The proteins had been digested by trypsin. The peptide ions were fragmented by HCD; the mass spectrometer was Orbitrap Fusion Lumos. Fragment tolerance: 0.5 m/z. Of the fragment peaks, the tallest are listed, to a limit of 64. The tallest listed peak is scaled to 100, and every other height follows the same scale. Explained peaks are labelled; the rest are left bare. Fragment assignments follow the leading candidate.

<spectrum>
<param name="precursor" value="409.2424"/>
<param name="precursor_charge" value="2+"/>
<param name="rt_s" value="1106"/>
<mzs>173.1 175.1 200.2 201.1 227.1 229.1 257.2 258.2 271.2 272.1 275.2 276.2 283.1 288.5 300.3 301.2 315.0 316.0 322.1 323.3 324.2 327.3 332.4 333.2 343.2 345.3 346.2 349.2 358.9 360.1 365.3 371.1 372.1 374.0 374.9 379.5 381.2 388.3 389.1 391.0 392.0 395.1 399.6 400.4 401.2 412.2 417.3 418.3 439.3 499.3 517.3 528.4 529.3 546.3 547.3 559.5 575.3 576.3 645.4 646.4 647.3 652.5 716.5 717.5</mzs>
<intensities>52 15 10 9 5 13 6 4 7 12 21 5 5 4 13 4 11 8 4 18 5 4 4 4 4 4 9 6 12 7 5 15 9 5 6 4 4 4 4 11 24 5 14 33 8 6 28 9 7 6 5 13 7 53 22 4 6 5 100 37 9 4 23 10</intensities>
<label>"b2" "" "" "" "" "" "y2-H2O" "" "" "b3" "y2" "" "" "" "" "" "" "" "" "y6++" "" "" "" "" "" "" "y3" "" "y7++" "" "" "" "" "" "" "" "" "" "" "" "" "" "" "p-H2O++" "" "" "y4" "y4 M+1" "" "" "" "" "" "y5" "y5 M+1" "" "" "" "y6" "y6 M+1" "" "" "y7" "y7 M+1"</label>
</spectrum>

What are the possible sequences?
1. TAVEAAKK (confidence 99%)

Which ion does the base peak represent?
The annotation at m/z 645.4 is y6, which stands for the last 6 residues (VEAAKK), charge 1+.

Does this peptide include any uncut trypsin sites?
The missed-cleavage count is 1, with no cut after K7.